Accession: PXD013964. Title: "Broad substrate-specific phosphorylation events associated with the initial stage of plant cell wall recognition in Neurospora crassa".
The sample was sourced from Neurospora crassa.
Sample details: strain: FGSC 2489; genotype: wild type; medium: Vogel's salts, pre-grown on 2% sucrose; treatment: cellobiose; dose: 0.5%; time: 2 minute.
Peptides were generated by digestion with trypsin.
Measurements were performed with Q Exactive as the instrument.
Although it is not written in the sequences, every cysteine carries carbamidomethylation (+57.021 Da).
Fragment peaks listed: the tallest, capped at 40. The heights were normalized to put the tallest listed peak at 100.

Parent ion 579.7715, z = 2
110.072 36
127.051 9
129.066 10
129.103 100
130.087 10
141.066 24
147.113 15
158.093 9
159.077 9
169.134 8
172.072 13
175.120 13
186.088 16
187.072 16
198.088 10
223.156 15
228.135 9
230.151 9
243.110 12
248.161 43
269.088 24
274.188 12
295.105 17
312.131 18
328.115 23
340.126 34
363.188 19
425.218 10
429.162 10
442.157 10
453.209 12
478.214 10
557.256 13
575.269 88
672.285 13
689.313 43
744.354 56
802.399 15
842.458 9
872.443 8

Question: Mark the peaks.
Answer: 147.113 -> y1, 248.161 -> y2, 363.188 -> y3, 478.214 -> y4, 575.269 -> y5, 689.313 -> y6, 802.399 -> y7, 186.088 -> b3, 243.110 -> b4, 129.103 -> y1-H2O, 130.087 -> y1-NH3, 230.151 -> y2-H2O, 557.256 -> y5-H2O, 672.285 -> y6-NH3, 340.126 -> b5-NH3, 453.209 -> b6-NH3, 158.093 -> a3, 129.066 -> GA internal, 172.072 -> GN internal, 228.135 -> NI internal, 328.115 -> PDD internal, 429.162 -> PDDT internal, 442.157 -> NPDD internal

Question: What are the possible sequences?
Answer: GGAGNINPDDTK
Confidence: near certain